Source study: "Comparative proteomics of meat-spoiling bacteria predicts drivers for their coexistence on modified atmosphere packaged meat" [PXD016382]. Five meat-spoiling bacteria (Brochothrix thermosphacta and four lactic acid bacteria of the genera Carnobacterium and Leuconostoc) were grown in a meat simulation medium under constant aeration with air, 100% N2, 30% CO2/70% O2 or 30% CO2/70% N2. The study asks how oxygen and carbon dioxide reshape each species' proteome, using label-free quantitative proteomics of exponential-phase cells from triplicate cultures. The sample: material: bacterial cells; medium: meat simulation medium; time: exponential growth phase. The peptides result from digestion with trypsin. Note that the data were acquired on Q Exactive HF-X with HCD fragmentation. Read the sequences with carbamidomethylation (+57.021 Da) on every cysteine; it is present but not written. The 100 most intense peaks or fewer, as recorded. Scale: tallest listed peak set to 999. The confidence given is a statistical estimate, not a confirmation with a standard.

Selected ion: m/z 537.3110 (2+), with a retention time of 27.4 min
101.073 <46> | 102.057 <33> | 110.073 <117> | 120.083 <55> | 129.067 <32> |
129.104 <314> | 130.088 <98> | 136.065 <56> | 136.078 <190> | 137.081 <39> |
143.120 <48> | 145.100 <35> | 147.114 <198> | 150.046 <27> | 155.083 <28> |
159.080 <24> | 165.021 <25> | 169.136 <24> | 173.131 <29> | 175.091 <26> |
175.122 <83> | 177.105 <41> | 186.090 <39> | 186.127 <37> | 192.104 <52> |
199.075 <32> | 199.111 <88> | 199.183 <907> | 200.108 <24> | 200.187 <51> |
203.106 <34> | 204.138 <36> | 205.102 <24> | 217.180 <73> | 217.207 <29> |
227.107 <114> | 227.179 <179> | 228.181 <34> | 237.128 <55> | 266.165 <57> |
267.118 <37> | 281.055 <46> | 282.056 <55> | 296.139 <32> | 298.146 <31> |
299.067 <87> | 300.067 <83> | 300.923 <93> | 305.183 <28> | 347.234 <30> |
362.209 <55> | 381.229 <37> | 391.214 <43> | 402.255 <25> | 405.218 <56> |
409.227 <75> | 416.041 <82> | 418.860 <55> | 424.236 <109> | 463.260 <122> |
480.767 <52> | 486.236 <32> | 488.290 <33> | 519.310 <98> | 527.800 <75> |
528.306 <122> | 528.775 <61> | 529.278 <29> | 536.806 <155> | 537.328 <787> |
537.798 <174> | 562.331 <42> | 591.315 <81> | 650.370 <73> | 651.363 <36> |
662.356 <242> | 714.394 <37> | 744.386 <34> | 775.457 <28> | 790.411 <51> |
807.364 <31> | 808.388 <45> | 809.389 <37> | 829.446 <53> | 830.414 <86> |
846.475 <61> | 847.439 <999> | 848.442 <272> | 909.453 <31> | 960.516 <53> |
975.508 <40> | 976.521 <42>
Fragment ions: 101.07 Q immonium | 129.10 y1-H2O | 130.09 y1-NH3 | 147.11 y1 | 159.08 int(TG) | 186.09 int(GQ) | 186.13 y2-H2O | 199.18 a2 | 200.19 a2 13C | 204.14 y2 | 227.18 b2 | 228.18 b2 13C | 305.18 y3 | 362.21 y4 | 463.26 y5 | 480.77 y10++ | 528.31 prec-H2O++ | 591.32 y6 | 662.36 y7 | 790.41 y8 | 830.41 y9-NH3 | 847.44 y9 | 848.44 y9 13C | 960.52 y10
Rank 1: LIGQAQTGTGK - 99%
Modified residues: none
Chemical formula: C45H80N14O16
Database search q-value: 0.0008
Source protein: DEAD-box ATP-dependent RNA helicase CshA (cshA, A0A2X0QDV6)
Organism: Brochothrix thermosphacta
Cleavage: one end was not made by the enzyme